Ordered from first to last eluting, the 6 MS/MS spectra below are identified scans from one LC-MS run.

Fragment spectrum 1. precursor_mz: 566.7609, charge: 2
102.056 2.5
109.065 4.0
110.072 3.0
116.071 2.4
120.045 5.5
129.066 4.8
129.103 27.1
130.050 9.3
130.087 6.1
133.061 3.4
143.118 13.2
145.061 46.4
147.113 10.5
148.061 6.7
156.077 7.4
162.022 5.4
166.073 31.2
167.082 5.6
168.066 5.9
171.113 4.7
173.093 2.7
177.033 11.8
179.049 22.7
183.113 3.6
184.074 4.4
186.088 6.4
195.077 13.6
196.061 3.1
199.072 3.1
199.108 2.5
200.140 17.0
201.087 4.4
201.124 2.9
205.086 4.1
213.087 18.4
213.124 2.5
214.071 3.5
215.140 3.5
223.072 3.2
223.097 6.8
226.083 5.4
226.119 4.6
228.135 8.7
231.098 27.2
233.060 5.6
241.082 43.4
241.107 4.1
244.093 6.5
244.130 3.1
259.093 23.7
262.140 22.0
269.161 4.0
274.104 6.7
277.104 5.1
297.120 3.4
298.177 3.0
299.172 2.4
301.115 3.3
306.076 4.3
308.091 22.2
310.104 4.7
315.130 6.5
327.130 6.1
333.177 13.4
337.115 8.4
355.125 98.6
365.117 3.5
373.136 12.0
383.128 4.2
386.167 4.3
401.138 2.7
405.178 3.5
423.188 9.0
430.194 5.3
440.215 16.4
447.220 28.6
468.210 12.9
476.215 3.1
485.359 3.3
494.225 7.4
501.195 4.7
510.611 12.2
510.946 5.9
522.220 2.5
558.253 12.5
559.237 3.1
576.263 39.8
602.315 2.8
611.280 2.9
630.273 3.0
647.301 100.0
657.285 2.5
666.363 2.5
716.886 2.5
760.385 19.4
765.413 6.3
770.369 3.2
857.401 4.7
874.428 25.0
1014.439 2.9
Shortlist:
  EENLAENADK (secure, 99%)
Error: +2.5 ppm
Identified fragments: 147.113 -> y1; 262.140 -> y2; 333.177 -> y3; 447.220 -> y4; 576.263 -> y5; 647.301 -> y6; 760.385 -> y7; 874.428 -> y8; 259.093 -> b2; 373.136 -> b3; 129.103 -> y1-18; 130.087 -> y1-17; 244.130 -> y2-18; 430.194 -> y4-17; 559.237 -> y5-17; 630.273 -> y6-17; 857.401 -> y8-17; 241.082 -> b2-18; 355.125 -> b3-18; 468.210 -> b4-18; 102.056 -> a1; 231.098 -> a2; 558.253 -> precursor-17(2+); 173.093 -> internal AE-28; 186.088 -> internal NA; 200.140 -> internal NL-28; 201.087 -> internal AE; 226.083 -> internal EN-18; 228.135 -> internal NL; 244.093 -> internal EN; 297.120 -> internal AEN-18; 299.172 -> internal NLA; 301.115 -> internal NAD; 315.130 -> internal AEN; 386.167 -> internal AENA

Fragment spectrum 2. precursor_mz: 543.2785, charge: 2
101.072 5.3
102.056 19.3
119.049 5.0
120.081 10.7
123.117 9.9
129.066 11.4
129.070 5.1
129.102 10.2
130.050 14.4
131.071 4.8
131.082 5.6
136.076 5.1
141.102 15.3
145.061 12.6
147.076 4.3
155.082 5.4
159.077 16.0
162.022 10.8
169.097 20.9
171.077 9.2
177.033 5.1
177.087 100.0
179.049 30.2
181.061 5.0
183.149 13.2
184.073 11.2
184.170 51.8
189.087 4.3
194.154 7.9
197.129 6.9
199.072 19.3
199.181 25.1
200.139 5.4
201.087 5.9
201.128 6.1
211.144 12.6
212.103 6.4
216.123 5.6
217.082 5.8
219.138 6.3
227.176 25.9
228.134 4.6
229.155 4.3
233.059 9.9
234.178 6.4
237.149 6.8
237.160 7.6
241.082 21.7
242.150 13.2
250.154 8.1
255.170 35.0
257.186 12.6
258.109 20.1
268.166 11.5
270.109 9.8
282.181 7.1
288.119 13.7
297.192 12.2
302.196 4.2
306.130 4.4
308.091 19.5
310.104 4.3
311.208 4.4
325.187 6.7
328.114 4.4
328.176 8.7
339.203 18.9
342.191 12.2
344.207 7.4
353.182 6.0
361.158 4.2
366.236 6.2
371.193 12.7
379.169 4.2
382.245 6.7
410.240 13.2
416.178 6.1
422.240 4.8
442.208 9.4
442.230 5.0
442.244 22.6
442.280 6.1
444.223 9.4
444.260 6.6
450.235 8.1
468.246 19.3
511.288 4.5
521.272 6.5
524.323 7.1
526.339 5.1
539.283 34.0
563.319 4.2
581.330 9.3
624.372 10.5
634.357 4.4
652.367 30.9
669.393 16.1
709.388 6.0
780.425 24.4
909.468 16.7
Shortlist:
  APLGAELQESA (secure, 99%)
Error: +2.2 ppm
Identified fragments: 177.087 -> y2; 306.130 -> y3; 169.097 -> b2; 282.181 -> b3; 339.203 -> b4; 410.240 -> b5; 539.283 -> b6; 652.367 -> b7; 780.425 -> b8; 909.468 -> b9; 159.077 -> y2-18; 288.119 -> y3-18; 416.178 -> y4-18; 521.272 -> b6-18; 634.357 -> b7-18; 141.102 -> a2; 311.208 -> a4; 382.245 -> a5; 511.288 -> a6; 624.372 -> a7; 242.150 -> internal LGA; 258.109 -> internal GAE; 268.166 -> internal PLG; 353.182 -> internal ELQ-18; 371.193 -> internal ELQ; 442.230 -> internal AELQ; 468.246 -> internal PLGAE; 581.330 -> internal PLGAEL; 101.072 -> imm(Q); 102.056 -> imm(E)

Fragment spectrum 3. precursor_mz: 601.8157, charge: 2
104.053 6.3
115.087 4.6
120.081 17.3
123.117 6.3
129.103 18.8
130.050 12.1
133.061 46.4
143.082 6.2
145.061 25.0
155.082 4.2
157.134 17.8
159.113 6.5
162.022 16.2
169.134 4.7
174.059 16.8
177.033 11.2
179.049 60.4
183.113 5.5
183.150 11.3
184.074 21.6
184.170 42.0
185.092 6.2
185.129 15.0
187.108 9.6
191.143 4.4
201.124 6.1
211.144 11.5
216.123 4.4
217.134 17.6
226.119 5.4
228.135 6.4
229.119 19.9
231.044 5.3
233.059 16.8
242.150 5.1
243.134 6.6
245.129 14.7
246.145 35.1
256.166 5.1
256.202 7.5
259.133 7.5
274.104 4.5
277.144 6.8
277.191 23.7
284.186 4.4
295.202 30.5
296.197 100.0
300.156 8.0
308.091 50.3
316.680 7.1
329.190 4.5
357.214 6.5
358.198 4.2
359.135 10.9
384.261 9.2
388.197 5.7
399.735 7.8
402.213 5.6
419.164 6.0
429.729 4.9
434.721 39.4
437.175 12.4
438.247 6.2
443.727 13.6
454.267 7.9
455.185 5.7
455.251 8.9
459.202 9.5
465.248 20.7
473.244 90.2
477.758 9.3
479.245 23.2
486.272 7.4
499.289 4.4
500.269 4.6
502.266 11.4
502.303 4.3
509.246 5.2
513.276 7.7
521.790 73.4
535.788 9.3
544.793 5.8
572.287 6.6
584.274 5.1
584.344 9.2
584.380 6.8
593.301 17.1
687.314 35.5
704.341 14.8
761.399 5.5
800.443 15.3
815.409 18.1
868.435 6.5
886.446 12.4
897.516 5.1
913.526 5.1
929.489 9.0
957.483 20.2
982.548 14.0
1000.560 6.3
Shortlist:
  (ac)-MERLDKAALN (secure, 99%)
Error: +3.6 ppm
Identified fragments: 133.061 -> y1; 246.145 -> y2; 174.059 -> b1; 459.202 -> b3; 572.287 -> b4; 687.314 -> b5; 815.409 -> b6; 886.446 -> b7; 443.727 -> b7(2+); 957.483 -> b8; 479.245 -> b8(2+); 535.788 -> b9(2+); 228.135 -> y2-18; 229.119 -> y2-17; 300.156 -> y3-17; 499.289 -> y5-17; 868.435 -> b7-18; 434.721 -> b7-18(2+); 929.489 -> a8; 593.301 -> precursor-17(2+); 256.166 -> internal AAL; 357.214 -> internal LDK; 384.261 -> internal KAAL; 104.053 -> imm(M)

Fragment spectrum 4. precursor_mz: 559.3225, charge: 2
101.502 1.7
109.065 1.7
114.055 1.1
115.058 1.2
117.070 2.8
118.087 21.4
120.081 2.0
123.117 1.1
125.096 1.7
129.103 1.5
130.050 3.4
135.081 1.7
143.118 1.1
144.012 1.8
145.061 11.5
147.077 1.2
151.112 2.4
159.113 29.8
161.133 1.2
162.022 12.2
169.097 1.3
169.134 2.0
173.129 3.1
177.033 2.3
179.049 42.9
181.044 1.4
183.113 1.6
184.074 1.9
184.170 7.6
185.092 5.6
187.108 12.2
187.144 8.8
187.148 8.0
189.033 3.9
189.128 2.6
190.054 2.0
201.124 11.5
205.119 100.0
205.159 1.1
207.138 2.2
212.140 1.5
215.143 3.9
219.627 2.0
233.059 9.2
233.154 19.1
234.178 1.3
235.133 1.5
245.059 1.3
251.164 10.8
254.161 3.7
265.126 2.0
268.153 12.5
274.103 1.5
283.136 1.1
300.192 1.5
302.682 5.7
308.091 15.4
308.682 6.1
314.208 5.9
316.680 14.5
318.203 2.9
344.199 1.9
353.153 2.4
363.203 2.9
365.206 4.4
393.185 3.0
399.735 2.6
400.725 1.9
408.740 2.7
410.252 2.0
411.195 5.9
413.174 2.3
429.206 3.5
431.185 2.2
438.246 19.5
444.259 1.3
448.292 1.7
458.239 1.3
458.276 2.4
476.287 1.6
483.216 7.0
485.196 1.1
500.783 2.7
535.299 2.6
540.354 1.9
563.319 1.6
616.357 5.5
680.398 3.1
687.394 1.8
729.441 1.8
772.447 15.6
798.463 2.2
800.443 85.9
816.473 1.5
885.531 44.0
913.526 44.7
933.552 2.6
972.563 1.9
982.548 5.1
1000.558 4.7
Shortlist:
  (ac)-AAPRPPPAISV (secure, 99%)
Error: +1.2 ppm
Identified fragments: 118.087 -> y1; 205.119 -> y2; 318.203 -> y3; 680.398 -> y7; 933.552 -> y9; 114.055 -> b1; 185.092 -> b2; 438.246 -> b4; 535.299 -> b5; 268.153 -> b5(2+); 316.680 -> b6(2+); 365.206 -> b7(2+); 800.443 -> b8; 400.725 -> b8(2+); 913.526 -> b9; 1000.558 -> b10; 500.783 -> b10(2+); 187.108 -> y2-18; 300.192 -> y3-18; 458.276 -> y9-18(2+); 982.548 -> b10-18; 410.252 -> a4; 772.447 -> a8; 885.531 -> a9; 972.563 -> a10; 169.097 -> internal AP; 173.129 -> internal IS-28; 183.113 -> internal IS-18; 201.124 -> internal IS; 254.161 -> internal PR; 363.203 -> internal PPPA; 476.287 -> internal PPPAI; 563.319 -> internal PPPAIS; 616.357 -> internal PRPPPA

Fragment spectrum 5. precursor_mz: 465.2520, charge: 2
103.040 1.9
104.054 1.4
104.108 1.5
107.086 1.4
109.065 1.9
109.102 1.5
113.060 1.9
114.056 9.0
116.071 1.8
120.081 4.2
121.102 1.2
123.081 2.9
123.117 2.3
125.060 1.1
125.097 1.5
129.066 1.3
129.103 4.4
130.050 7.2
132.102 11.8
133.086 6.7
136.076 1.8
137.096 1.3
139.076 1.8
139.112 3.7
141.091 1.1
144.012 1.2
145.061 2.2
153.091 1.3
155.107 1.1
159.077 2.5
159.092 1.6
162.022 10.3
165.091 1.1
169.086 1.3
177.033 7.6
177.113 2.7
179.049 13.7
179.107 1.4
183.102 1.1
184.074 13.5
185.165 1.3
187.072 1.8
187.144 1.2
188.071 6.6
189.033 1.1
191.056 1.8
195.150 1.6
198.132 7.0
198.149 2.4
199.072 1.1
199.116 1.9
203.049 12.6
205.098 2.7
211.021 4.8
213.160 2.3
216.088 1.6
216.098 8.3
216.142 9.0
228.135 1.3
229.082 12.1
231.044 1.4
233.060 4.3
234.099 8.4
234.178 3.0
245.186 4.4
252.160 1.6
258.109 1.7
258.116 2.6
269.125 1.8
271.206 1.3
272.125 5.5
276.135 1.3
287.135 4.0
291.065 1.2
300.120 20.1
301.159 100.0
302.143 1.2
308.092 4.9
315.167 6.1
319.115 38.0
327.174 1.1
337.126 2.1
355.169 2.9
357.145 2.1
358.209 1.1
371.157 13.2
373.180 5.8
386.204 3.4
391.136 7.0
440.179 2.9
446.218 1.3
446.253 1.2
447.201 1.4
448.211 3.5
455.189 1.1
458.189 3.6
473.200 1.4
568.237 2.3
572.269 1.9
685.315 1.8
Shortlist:
  (ac)-ADAASQVLL (secure, 99%)
Error: +3.1 ppm
Identified fragments: 132.102 -> y1; 245.186 -> y2; 114.056 -> b1; 229.082 -> b2; 300.120 -> b3; 371.157 -> b4; 458.189 -> b5; 685.315 -> b7; 440.179 -> b5-18; 568.237 -> b6-18; 272.125 -> a3

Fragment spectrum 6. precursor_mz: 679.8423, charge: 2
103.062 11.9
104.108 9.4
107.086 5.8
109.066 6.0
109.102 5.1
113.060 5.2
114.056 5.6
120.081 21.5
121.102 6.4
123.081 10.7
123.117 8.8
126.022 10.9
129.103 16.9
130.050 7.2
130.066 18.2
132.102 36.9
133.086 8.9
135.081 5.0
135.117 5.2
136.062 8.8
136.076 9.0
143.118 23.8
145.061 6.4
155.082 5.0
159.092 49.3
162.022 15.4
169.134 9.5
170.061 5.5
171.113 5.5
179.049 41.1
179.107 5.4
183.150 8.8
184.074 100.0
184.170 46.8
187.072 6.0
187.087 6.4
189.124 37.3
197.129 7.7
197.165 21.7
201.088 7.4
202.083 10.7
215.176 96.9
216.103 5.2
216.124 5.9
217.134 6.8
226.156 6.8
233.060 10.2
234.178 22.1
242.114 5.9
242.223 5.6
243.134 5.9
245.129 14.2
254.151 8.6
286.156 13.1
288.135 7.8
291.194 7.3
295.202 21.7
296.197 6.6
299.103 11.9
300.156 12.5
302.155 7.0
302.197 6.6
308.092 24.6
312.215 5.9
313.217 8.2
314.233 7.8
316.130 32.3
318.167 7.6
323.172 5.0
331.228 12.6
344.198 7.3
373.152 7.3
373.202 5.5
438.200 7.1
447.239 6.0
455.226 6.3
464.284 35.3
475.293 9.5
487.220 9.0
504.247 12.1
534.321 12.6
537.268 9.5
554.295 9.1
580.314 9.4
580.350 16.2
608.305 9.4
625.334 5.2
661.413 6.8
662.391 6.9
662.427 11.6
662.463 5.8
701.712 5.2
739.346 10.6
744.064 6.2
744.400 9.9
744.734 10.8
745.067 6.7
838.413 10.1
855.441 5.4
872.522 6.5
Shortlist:
  NSGPVVAMVWEGL (secure, 99%)
Error: +0.0 ppm
Identified fragments: 132.102 -> y1; 189.124 -> y2; 318.167 -> y3; 504.247 -> y4; 202.083 -> b2; 455.226 -> b5; 554.295 -> b6; 625.334 -> b7; 855.441 -> b9; 171.113 -> y2-18; 300.156 -> y3-18; 184.074 -> b2-18; 438.200 -> b5-17; 537.268 -> b6-17; 608.305 -> b7-17; 739.346 -> b8-17; 838.413 -> b9-17; 242.114 -> internal SGP; 254.151 -> internal GPV; 296.197 -> internal PVV; 302.155 -> internal VAM; 373.152 -> internal WEG; 159.092 -> imm(W)

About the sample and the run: Species sampled: Mus musculus. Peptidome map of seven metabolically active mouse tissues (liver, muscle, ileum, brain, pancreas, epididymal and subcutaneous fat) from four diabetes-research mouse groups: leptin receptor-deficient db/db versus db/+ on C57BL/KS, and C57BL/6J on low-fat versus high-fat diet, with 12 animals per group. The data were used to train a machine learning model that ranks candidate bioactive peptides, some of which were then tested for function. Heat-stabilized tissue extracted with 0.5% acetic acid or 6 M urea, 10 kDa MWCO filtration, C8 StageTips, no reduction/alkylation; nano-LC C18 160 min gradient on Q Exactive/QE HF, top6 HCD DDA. Protease: none. Fragmented using HCD.